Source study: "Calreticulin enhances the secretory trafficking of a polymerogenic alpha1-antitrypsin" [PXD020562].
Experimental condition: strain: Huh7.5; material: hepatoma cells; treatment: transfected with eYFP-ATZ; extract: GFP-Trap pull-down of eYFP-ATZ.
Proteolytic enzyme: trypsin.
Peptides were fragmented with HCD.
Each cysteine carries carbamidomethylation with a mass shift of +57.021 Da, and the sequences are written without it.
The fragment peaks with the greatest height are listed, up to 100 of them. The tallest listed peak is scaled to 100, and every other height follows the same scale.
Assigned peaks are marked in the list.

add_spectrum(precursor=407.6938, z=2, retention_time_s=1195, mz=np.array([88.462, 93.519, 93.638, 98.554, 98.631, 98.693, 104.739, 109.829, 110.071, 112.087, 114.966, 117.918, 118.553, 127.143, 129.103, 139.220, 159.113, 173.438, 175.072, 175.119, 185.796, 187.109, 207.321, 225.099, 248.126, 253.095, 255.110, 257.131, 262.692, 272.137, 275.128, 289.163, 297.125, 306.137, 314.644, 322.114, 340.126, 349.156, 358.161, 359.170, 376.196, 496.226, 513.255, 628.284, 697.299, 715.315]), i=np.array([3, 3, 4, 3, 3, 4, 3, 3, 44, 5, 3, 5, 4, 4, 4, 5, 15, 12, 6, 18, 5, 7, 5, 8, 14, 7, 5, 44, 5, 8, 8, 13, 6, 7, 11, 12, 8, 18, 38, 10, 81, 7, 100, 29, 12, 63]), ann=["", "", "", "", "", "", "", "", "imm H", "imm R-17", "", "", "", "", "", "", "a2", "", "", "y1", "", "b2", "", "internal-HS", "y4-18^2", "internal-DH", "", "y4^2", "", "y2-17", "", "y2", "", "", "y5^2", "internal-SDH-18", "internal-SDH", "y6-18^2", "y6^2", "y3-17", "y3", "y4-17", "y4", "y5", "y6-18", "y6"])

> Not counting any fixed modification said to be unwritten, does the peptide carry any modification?
None to report.

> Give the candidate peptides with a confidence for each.
VSDHSNR
Certainty: near certain, 99%
Other candidates: none close

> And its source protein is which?
Protein transport protein Sec31A (SEC31A, O94979), residues 207 to 213 (not unique: other genes encoding it, 1).

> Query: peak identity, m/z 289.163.
Ion y2 is the peak at m/z 289.163: the last 2 residues (NR), charge 1+.